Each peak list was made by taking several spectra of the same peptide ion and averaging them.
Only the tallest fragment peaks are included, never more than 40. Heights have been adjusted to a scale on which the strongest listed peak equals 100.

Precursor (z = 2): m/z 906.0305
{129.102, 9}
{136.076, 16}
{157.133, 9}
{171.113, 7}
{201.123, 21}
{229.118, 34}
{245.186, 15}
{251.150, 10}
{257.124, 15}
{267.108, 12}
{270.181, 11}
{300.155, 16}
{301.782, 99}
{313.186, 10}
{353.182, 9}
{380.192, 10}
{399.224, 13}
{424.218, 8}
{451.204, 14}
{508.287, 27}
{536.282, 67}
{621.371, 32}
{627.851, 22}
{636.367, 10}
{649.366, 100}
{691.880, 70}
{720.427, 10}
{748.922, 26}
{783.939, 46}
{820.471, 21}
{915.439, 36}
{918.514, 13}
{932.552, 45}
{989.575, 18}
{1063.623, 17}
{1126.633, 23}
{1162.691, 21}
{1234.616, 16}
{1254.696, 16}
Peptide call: LGVEHLVALGHQQIALL
Certainty: confident
Mods: none
Chemical formula: C83H139N23O22
From protein: Lactose operon repressor (lacI, P03023)
Organism: Escherichia coli
Order taken from the database: L1-G2, A8-L9, I14-A15
What each peak is:
| m/z | ion |
|---|---|
| 649.366 | b6 |
| 691.880 | b13++ |
| 536.282 | b5 |
| 783.939 | b15++ |
| 932.552 | b9 |
| 229.118 | internal-VE |
| 621.371 | a6 |
| 508.287 | a5 |
| 1126.633 | b11 |
| 627.851 | b12++ |
| 201.123 | internal-VE-CO |
| 1162.691 | y11 |
| 989.575 | b10 |
| 1063.623 | y10 |
| 1254.696 | b12 |
| 245.186 | y2 |
| 257.124 | internal-QQ |
| 451.204 | internal-GHQQ |
| 399.224 | b4 |
| 267.108 | internal-EH |
| 270.181 | b3 |
| 251.150 | internal-HL |
| 380.192 | internal-EHL |
| 313.186 | internal-QIA |
| 171.113 | b2 |

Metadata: Species: Escherichia coli. MS/MS fragmentation: HCD.